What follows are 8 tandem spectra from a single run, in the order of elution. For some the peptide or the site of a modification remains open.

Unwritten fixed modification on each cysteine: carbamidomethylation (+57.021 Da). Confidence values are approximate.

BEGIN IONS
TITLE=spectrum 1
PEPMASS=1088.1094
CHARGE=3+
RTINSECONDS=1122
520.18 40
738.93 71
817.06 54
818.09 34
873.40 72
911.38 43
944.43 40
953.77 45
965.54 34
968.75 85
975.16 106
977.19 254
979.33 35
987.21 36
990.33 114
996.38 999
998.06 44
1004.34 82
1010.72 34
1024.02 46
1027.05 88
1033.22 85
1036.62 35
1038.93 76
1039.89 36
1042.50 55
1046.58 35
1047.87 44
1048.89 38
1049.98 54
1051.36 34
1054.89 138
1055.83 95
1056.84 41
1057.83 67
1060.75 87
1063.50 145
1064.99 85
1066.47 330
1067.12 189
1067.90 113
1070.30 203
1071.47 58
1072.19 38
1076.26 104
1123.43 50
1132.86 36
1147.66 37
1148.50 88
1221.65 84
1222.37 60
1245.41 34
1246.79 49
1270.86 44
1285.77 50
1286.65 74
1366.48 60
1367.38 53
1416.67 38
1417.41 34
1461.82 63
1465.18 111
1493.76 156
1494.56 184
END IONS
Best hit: FQGPTCEM(ox)CQTCLGVCAEHKECVQCR picked at isotope +1
Estimated confidence: probable
Organism: Equus caballus | Order not shown by the fragments: F1-Q2, T5-E7, M8-Q10, T11-C12, G14-V15, C16-A17, E18-H19, K20-R26
Ions assigned:
- y11 2+, 738.93
- y13 2+, 817.06
- y14 2+, 873.40
- y23 3+, 977.19
- y7, 979.33
- y24 3+, 996.38
- y16 2+, 1004.34
- y19 2+, 1221.65
- y9, 1245.41
- y22 2+, 1416.67
- y23 2+, 1465.18
- y24 2+, 1493.76

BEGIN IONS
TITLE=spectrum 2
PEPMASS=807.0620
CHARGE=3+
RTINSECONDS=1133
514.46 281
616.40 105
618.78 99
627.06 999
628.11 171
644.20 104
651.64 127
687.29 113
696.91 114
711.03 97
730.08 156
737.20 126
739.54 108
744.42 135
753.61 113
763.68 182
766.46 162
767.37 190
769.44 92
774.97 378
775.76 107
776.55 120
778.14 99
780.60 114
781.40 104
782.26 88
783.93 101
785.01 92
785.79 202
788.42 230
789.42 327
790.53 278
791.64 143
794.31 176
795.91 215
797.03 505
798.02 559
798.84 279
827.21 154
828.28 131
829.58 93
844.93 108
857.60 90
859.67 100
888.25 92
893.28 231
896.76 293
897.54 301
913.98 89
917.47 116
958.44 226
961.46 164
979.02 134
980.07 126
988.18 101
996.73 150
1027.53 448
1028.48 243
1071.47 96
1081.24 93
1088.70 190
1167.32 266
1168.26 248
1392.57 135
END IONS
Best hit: TSAPAAQAEN(deam)GPAPQPAATAATEAPK
Estimated confidence: possible
Close rivals: TSAPAAQ(deam)AENGPAPQPAATAATEAPK (unlikely)
The fragments leave the site open.
Ions assigned (top candidate):
- y6, 616.40
- y13 2+ or b7, 627.06
- y7, 687.29
- b15 2+, 696.91
- y15 2+, 711.03
- y16 2+, 739.54
- y8, 788.42
- y17 2+, 797.03
- b9, 827.21
- y19 2+, 896.76
- y21 2+, 996.73
- y11, 1027.53
- y11 iso1, 1028.48
- b24 2+, 1088.70
- b13, 1167.32
- b13 iso1, 1168.26
- b15, 1392.57

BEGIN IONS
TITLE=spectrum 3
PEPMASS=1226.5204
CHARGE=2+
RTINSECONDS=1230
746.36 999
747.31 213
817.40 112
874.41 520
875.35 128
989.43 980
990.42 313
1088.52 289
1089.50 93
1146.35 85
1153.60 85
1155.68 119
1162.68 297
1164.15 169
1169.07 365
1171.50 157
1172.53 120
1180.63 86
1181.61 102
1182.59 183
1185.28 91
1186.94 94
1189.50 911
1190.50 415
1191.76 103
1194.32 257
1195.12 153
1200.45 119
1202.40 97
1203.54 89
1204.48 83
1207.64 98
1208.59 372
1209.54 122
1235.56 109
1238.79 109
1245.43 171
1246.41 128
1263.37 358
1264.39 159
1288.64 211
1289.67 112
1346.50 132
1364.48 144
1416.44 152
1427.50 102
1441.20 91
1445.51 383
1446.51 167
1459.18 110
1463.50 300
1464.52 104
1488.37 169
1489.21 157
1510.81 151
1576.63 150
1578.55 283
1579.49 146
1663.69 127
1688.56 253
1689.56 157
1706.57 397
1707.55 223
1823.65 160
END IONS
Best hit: N(deam)GAGQAECSCQVTVDGAPTSENAK
Estimated confidence: probable
Precursor error: -0.6 ppm | Organism: Equus caballus | Order not shown by the fragments: G2-E7, C10-Q11, P18-K24
Ions assigned:
- y7, 746.36
- y7 iso1, 747.31
- y8, 817.40
- y9, 874.41
- y9 iso1, 875.35
- y10, 989.43
- y10 iso1, 990.42
- y11, 1088.52
- y11 iso1, 1089.50
- b11-H2O, 1146.35
- y23 2+, 1169.07
- y12-H2O, 1171.50
- y12, 1189.50
- y12 iso1, 1190.50
- b12-H2O, 1245.43
- b12, 1263.37
- b12 iso1, 1264.39
- y13, 1288.64
- y13 iso1, 1289.67
- b13-H2O, 1346.50
- b13, 1364.48
- b14-H2O, 1445.51
- b14, 1463.50
- b14 iso1, 1464.52
- y15, 1576.63
- b15, 1578.55
- b15 iso1, 1579.49
- y16, 1663.69
- b17-H2O, 1688.56
- b17, 1706.57
- b17 iso1, 1707.55
- y17, 1823.65

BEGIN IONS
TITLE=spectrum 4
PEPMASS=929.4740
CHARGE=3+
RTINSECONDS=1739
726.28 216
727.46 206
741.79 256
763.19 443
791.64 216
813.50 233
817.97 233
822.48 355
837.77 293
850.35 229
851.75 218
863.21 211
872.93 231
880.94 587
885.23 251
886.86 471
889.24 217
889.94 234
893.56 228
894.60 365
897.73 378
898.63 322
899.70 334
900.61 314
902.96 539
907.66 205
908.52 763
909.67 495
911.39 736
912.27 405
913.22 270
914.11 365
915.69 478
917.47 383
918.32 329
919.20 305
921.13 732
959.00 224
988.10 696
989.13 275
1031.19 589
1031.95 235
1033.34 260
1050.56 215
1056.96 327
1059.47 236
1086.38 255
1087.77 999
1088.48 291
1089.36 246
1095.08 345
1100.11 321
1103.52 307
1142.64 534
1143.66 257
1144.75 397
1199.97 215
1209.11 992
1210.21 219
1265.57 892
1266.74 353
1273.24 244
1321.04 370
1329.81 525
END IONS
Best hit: KQIEILSGSWPEQTYKEGTQATYK picked at isotope +1
Estimated confidence: probable
Organism: Equus caballus | Order not shown by the fragments: K1-Q2, I3-I5, S7-G8, P11-Y15, K16-T19, Q20-K24
Ions assigned:
- b19 3+, 726.28
- y14 2+, 822.48
- b15 2+, 880.94
- y15 2+, 915.69
- y16 2+, 959.00
- y18 2+, 1031.19
- y19 2+, 1087.77
- b19 2+, 1088.48
- b10, 1142.64
- b10 iso1, 1143.66
- y22 2+, 1265.57

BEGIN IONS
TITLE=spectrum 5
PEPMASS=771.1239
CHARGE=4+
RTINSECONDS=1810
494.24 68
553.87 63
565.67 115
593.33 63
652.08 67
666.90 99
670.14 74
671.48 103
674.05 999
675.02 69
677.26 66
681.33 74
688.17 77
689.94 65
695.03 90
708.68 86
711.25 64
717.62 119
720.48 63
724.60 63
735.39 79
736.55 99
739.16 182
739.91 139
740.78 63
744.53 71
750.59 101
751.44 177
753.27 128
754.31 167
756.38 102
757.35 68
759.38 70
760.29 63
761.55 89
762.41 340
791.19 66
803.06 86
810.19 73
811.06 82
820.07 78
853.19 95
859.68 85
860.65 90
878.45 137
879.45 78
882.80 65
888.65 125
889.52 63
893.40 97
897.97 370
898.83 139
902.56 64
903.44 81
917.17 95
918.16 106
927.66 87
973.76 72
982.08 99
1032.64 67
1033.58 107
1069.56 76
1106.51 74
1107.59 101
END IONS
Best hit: none found

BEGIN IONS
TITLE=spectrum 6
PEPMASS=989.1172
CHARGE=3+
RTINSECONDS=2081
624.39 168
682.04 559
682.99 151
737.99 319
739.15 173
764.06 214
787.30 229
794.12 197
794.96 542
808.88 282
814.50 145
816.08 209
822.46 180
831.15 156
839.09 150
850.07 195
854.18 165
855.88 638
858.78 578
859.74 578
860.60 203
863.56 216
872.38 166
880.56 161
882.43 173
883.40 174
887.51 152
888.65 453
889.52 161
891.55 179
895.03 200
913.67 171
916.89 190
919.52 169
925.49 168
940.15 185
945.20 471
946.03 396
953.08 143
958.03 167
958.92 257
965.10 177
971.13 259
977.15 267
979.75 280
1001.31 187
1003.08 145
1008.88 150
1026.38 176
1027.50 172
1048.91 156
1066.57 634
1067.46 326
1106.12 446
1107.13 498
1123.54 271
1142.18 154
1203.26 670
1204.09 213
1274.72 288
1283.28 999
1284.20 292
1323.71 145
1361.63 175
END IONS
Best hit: ENGVCCLDQGINELPEFEEGNKTSPK picked at isotope +1
Estimated confidence: probable
Order not shown by the fragments: E1-V4, C5-L7, D8-Q9, G10-I11, N12-L14, P15-K26
Ions assigned:
- y12 2+, 682.04
- y22 3+, 855.88
- y15 2+, 859.74
- y17 2+, 945.20
- y19 2+, 1066.57
- y21 2+ or b21 2+, 1203.26
- y22 2+, 1283.28

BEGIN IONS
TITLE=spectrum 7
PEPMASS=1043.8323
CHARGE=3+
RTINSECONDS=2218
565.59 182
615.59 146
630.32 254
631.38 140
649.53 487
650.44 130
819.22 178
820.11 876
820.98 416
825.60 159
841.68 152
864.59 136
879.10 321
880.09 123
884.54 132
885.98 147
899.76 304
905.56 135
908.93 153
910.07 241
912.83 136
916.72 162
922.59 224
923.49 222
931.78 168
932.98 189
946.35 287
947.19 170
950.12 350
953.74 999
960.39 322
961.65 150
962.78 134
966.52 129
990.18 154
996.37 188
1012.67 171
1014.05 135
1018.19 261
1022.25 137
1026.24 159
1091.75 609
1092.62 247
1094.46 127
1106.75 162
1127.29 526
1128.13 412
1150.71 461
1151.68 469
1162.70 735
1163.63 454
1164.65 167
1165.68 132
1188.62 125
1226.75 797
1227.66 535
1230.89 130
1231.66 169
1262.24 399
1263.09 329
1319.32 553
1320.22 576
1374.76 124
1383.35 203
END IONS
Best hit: YSIQNAQAAFCFSETIPAPTGKDEAQQR picked at isotope +1
Estimated confidence: confident
Order not shown by the fragments: Y1-S2, C11-F12, S13-I16, P17-R28
Ions assigned:
- y12 2+, 649.53
- y16 2+, 864.59
- y25 3+, 922.59
- y26 3+, 960.39
- y18 2+, 1018.19
- y19 2+, 1091.75
- b10, 1094.46
- y20 2+, 1127.29
- y21 2+, 1162.70
- y22 2+, 1226.75
- y23 2+, 1262.24
- y24 2+, 1319.32
- y25 2+, 1383.35

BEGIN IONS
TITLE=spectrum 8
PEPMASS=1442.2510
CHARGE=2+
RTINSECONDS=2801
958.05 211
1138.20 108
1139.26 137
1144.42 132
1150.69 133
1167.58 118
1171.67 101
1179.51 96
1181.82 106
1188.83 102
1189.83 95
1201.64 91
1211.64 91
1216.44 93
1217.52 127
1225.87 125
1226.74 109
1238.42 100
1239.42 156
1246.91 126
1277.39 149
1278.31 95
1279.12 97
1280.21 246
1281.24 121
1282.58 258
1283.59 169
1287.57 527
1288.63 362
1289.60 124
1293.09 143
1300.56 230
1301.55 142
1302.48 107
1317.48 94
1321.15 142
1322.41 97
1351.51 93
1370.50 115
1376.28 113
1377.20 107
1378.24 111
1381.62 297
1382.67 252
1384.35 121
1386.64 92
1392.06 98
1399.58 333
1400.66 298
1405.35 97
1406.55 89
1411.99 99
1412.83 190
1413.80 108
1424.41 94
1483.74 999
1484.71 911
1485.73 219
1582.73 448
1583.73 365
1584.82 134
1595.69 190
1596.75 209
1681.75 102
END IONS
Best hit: LSDTLAVEDEQVVPVPLNVVETSSSVR picked at isotope +1
Estimated confidence: possible
Ions assigned:
- b12-H2O, 1282.58
- y12, 1287.57
- y12 iso1, 1288.63
- b12, 1300.56
- b12 iso1, 1301.55
- b13-H2O, 1381.62
- b13-H2O iso1, 1382.67
- y13, 1386.64
- b13, 1399.58
- b13 iso1, 1400.66
- y14, 1483.74
- y14 iso1, 1484.71
- y15, 1582.73
- y15 iso1, 1583.73
- b15, 1595.69
- b15 iso1, 1596.75
- y16, 1681.75

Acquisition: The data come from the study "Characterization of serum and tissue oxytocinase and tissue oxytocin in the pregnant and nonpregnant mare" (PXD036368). Biological source: Equus caballus. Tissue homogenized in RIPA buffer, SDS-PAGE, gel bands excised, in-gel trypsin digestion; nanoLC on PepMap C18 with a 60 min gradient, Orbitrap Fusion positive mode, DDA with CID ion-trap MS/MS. Protease: trypsin. Which instrument? Orbitrap Fusion. Low-resolution MS/MS; allow 0.5 m/z on fragment masses.